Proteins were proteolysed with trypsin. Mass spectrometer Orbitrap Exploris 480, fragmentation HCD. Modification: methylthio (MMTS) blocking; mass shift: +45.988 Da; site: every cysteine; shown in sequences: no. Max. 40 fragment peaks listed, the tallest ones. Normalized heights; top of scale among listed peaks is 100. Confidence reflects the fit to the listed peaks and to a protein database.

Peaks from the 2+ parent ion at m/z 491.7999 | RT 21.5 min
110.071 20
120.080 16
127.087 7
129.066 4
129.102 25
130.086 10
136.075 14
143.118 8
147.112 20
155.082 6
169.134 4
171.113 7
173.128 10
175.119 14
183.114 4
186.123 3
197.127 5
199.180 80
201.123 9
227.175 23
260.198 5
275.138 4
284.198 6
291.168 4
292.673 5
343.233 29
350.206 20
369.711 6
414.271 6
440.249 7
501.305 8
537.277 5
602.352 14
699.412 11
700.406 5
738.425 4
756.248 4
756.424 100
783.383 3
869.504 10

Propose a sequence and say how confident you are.
LLGPTSAPVK (confidence 0.99)

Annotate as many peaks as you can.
{"y1": 147.112, "y3": 343.233, "y4": 414.271, "y5": 501.305, "y6": 602.352, "y7": 699.412, "y7^2": 350.206, "y8": 756.424, "y9": 869.504, "b2": 227.175, "b3": 284.198, "y1-H2O": 129.102, "y1-NH3": 130.086, "y6-H2O^2": 292.673, "y8-H2O": 738.425, "y8-H2O^2": 369.711, "a2": 199.180, "GP-CO internal": 127.087, "LG-CO internal": 143.118, "GP internal": 155.082, "PV-CO internal": 169.134, "LG internal": 171.113, "PV internal": 197.127}

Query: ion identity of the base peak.
You are looking at y8 at m/z 756.424, which corresponds to the last 8 residues (GPTSAPVK), charge 1+.

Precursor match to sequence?
Referenced to the computed m/z of 491.8002, the error is -0.6 ppm.